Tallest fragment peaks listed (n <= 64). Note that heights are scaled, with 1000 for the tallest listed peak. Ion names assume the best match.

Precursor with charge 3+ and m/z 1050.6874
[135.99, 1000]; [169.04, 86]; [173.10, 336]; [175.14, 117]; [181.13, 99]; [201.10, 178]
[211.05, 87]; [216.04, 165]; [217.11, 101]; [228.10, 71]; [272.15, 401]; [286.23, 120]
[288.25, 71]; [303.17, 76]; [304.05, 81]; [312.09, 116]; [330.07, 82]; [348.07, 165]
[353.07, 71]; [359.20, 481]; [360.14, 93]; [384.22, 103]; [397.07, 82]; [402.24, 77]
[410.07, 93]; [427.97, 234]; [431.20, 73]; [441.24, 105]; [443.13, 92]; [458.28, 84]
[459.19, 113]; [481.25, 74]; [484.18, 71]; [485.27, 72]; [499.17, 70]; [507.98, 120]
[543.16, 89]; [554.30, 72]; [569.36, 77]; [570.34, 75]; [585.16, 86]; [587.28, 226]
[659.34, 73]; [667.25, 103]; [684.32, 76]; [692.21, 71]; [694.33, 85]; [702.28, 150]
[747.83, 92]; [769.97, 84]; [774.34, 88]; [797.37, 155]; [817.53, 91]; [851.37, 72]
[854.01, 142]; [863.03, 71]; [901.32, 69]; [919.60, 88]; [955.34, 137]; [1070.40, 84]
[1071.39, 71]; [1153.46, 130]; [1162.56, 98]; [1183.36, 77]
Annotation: none made
Candidate peptides: none found
Observed mass: 3149.040 Da

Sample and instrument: In terms of species, the sample is from Mus musculus. Note that the instrument was Orbitrap Fusion Lumos. Fragment m/z values are accurate only to about 0.5.